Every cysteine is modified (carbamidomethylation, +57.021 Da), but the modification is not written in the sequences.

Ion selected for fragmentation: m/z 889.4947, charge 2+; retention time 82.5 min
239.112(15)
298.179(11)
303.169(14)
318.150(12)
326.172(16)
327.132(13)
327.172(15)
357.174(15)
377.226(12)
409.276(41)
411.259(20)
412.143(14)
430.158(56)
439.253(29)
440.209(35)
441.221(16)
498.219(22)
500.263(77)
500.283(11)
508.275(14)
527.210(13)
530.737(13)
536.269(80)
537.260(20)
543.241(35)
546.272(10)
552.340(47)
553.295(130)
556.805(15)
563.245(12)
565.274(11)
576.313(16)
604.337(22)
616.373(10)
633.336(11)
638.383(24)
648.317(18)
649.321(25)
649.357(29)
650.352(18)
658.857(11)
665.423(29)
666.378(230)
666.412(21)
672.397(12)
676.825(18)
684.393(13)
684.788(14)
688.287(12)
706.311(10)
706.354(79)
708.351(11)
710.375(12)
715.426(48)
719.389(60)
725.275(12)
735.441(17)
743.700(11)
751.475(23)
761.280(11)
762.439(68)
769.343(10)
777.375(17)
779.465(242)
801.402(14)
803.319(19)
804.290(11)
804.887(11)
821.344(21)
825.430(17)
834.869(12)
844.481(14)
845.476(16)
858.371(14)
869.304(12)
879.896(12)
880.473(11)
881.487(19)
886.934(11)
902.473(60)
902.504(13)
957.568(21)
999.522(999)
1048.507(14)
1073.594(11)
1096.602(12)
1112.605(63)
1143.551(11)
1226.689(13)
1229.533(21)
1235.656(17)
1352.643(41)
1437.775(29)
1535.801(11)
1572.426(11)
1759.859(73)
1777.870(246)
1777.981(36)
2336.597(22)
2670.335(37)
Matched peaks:
| m/z | ion |
|---|---|
| 706.35 | y6 |
| 902.47 | y8 |
| 999.52 | y9 |
| 500.26 | y9^2+ |
| 1112.61 | y10 |
| 556.81 | y10^2+ |
| 1437.78 | y13 |
| 719.39 | y13^2+ |
| 553.30 | b5 |
| 666.38 | b6 |
| 779.47 | b7 |
| 604.34 | y11-H2O^2+ |
| 710.38 | y13-H2O^2+ |
| 536.27 | b5-NH3 |
| 649.36 | b6-NH3 |
| 762.44 | b7-NH3 |
| 638.38 | a6 |
| 880.47 | parent-H2O^2+ |
| 1777.98 | parent |
| 326.17 | internal PDL |
| 439.25 | internal PDLI |
Best match: ILNPDLIPPVPESAFR
Estimated probability: 0.90
Elemental formula: C83H132N20O23
Theoretical neutral mass: 1776.9774 Da
Explained intensity: 58%
Cleavages seen: 6 of 15

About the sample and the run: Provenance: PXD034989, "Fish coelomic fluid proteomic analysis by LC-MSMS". enzyme=trypsin. Spectra from timsTOF Pro.